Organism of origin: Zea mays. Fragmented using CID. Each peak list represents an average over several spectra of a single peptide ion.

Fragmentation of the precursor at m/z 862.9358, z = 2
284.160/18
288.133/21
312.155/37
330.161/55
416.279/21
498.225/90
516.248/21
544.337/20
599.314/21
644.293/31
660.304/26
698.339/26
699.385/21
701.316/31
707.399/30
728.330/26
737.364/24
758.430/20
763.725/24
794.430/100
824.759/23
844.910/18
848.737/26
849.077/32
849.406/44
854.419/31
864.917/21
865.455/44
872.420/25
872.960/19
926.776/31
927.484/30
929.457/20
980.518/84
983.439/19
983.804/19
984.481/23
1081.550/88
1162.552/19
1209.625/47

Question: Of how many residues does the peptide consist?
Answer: 14 residues.

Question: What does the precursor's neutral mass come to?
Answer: Applying (m/z − 1.00728) × 2 yields 1723.857 Da.

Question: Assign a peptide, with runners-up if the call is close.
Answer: DLTWQTWSYQVGLK 0.99

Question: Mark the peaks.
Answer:
y7: 794.430
b4-H2O: 498.225
y9: 1081.550
y8: 980.518
b3: 330.161
b3-H2O: 312.155
b5: 644.293
p-NH3++: 854.419
y6: 707.399
y11++: 698.339
int(TW): 288.133
y4: 416.279
y5: 544.337

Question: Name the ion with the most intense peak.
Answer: m/z 794.430 is y7: the last 7 residues (SYQVGLK), charge 1+.

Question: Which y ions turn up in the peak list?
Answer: y4, y5, y6, y7, y8, y9 and y11.

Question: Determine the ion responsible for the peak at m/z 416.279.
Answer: The ion at m/z 416.279 is y4, corresponding to the last 4 residues (VGLK), charge 1+.

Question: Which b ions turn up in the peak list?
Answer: b3 and b5.